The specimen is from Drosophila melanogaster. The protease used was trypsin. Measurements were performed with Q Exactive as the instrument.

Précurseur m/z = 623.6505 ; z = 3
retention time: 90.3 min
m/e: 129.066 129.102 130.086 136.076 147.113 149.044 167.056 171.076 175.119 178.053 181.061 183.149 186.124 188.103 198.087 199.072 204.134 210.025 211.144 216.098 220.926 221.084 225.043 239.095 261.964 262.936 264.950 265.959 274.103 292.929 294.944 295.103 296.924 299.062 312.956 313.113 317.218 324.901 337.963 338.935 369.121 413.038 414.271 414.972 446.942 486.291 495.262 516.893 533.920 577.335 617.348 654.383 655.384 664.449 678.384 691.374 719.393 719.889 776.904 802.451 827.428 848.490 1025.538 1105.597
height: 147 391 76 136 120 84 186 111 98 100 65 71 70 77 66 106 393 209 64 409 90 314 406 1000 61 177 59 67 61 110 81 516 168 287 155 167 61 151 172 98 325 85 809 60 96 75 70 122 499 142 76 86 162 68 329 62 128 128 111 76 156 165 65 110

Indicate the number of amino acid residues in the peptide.
Its length is 17 residues.

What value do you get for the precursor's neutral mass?
Subtract 1.00728 from the m/z and multiply the result by 3: 1867.930 Da.

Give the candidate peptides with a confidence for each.
TNTDGFKEQGITYPIGK, firm

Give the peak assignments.
129.102 -> y1-H2O, 130.086 -> y1-NH3, 136.076 -> immonium Y, 147.113 -> y1, 186.124 -> y2-H2O, 188.103 -> a2, 198.087 -> b2-H2O, 199.072 -> b2-NH3, 204.134 -> y2, 216.098 -> b2, 274.103 -> internal TDG, 317.218 -> y3, 414.271 -> y4, 577.335 -> y5, 617.348 -> y11(2+), 678.384 -> y6, 719.393 -> y13(2+), 719.889 -> y13(2+) iso1, 776.904 -> y14(2+), 827.428 -> y15(2+), 848.490 -> y8, 1105.597 -> y10

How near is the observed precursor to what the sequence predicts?
Calculation gives m/z 623.6511, hence an error of -1.0 ppm.

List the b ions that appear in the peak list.
b2.

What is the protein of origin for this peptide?
Fatty acid synthase (FASN1, B7Z001), residues 391 to 407; it is shared, with other genes numbering 1.

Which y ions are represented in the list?
y1, y2, y3, y4, y5, y6, y8, y10, y11, y13, y14 and y15.